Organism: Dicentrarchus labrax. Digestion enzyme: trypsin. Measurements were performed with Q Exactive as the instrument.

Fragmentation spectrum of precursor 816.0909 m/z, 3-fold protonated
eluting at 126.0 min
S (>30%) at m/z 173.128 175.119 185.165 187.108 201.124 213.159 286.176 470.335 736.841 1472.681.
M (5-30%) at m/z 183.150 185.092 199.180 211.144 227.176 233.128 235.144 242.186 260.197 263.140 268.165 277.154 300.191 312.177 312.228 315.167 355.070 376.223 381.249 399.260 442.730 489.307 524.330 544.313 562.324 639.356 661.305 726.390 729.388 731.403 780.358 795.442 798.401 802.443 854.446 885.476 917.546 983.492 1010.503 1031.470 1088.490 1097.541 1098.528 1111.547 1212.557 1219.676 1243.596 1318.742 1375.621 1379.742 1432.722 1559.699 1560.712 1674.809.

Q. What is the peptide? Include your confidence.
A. SVVLYVILSPYDNEQSDLVHR [99%]

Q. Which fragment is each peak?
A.
* 175.119 = y1+
* 312.177 = y2+
* 524.330 = y4+
* 639.356 = y5+
* 726.390 = y6+
* 854.446 = y7+
* 983.492 = y8+
* 1097.541 = y9+
* 1212.557 = y10+
* 1375.621 = y11+
* 1472.681 = y12+
* 736.841 = y12++
* 1559.699 = y13+
* 780.358 = y13++
* 187.108 = b2+
* 286.176 = b3+
* 399.260 = b4+
* 562.324 = b5+
* 268.165 = b3-H2O+
* 381.249 = b4-H2O+
* 544.313 = b5-H2O+
* 173.128 = LS-CO internal
* 185.092 = SP internal
* 185.165 = VL-CO internal
* 199.180 = IL-CO internal
* 201.124 = LS internal
* 213.159 = VL internal
* 227.176 = IL internal
* 235.144 = YV-CO internal
* 263.140 = YV internal
* 277.154 = LY internal
* 312.228 = VVL internal
* 376.223 = VLY internal
* 489.307 = LYVI internal
* 1560.712 = y13+ isotope